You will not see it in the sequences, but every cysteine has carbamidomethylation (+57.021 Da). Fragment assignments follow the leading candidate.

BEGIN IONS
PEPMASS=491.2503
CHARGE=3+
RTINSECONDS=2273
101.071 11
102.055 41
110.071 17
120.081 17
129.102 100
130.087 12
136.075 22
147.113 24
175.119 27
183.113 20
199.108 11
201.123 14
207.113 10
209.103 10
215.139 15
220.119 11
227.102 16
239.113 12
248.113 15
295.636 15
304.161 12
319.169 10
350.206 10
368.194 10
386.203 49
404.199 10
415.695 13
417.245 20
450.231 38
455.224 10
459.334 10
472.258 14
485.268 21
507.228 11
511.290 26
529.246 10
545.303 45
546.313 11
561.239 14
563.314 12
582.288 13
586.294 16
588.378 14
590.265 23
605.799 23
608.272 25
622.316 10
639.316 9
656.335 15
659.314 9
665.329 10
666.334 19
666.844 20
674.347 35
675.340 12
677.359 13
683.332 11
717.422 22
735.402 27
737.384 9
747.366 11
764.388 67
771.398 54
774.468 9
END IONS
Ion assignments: y6 at 771.398, y6(2+) at 386.203, y4 at 545.303, a1 at 102.055, y5 at 674.347, y1 at 175.119, y3 at 417.245, y5-H2O at 656.335, a2 at 201.123, b5-H2O at 582.288, y2 at 304.161, b6-H2O at 683.332, Imm-Q at 101.071, y10(2+) at 622.316
Assignment: EVKENTPEQLER
Match confidence: 0.99
Competing matches: none found
Modifications: none
Precursor mass error: -1.6 ppm
Matched intensity: 29%
Bonds covered: 7 of 11
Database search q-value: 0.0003
Order not shown by the fragments: E1-V2, K3-T6
Another precursor seems to contribute: HTPGNTVSNLSSTR (3+), giving b2 at 239.113, y4 at 450.231, b5 at 507.228, y5 at 563.314, y6 at 677.359, y7 at 764.388

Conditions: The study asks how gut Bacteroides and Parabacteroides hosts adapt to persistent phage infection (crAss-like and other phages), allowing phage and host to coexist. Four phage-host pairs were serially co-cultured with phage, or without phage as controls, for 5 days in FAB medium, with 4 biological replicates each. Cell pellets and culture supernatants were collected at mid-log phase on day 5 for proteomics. Proteolysis was carried out with trypsin. Spectra from Orbitrap Exploris 480, fragmentation method HCD.